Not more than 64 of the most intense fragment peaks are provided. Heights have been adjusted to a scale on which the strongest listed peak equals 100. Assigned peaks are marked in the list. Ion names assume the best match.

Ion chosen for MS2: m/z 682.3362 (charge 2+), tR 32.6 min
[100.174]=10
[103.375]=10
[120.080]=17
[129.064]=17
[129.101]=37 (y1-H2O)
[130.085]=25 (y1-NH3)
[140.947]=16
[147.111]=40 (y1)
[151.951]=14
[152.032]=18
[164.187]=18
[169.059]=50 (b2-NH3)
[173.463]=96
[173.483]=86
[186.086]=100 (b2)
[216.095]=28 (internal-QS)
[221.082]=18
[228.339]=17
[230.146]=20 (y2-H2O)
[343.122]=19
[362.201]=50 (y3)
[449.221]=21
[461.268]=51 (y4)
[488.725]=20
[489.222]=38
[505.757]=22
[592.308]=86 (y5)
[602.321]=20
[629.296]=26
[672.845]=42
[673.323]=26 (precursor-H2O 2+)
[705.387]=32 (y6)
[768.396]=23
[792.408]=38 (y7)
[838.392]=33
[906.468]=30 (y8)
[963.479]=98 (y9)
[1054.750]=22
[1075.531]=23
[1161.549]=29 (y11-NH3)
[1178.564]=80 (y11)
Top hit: GQSQGNSIMVNTK
Confidence: 0.99
Close rivals: nothing close
PTMs: none
Formula: C54H94N18O21S
Precursor error: +1.2 ppm
Cleavages seen: 9 of 12
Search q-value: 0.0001
Observed mass: 1362.658 Da

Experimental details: Derived from Labeo rohita. Conditions of this sample: material: intestine tissue; treatment: vehicle (PBS injection); time: 48 hours post infection. Enzyme: trypsin. The spectra come from Orbitrap Fusion, and fragmentation was by HCD.